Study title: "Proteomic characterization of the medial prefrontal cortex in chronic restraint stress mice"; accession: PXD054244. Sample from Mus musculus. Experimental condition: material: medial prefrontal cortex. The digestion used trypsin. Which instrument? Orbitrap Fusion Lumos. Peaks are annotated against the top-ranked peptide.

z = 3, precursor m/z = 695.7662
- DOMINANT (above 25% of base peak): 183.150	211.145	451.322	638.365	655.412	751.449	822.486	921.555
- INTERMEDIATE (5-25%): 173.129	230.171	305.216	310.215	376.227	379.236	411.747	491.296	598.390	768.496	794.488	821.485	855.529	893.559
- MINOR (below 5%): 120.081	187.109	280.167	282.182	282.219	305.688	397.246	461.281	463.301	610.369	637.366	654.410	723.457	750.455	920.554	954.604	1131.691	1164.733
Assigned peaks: 451.322 = y1, 598.390 = y2, 655.412 = y3, 768.496 = y4, 855.529 = y5, 954.604 = y6, 1164.733 = y8, 491.296 = b1, 638.365 = b2, 751.449 = b3, 822.486 = b4, 921.555 = b5, 1131.691 = b7, 463.301 = a1, 610.369 = a2, 723.457 = a3, 794.488 = a4, 893.559 = a5, 183.150 = internal PL-CO, 187.109 = internal VS, 211.145 = internal PL, 310.215 = internal VPL, 397.246 = internal PLVS, 120.081 = Imm-F, 305.216 = whole tag
First choice: [+304.2071]-WFLAVPLVSLGFK[+304.2071]
How sure: 0.99
PTMs: a TMTpro tag on the N-terminus and a TMTpro tag on K13
Chemical formula: C92[13C]14H163N17[15N]4O21
Precursor mass error: +4.0 ppm
Intensity explained: 87%
Bonds covered: 11 of 12
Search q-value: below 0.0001
Organism: Mus musculus
Order taken from the database: P6-L7